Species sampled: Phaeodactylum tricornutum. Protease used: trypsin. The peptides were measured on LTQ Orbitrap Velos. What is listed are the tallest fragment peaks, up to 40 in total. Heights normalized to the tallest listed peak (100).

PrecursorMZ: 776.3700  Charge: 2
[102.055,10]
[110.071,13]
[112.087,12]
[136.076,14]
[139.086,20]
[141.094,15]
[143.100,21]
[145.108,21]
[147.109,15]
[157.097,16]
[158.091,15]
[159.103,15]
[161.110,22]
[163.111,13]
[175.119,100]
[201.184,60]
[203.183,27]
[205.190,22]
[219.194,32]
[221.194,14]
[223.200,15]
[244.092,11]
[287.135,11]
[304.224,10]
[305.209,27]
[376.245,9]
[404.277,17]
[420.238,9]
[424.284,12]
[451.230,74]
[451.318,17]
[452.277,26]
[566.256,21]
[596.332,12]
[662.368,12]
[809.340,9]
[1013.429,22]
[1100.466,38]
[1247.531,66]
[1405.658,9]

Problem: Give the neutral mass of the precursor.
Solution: 1550.725 Da, calculated as (m/z − 1.00728) × 2.

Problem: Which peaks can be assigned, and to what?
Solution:
102.055,E immonium
112.087,R-NH3 immonium
158.091,y1-NH3+
175.119,y1+
287.135,y2-NH3+
424.284,a1+
451.230,y3+
452.277,b1+
566.256,y4+
596.332,b3+
809.340,y6+
1013.429,y8+
1100.466,y9+

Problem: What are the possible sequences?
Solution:
#1 (+304.21)-FSGFNEDFER - 0.99

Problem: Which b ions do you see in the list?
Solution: b1 and b3.

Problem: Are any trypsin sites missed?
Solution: No, none.

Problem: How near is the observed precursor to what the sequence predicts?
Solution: -3.5 ppm, based on a calculated m/z of 776.3727.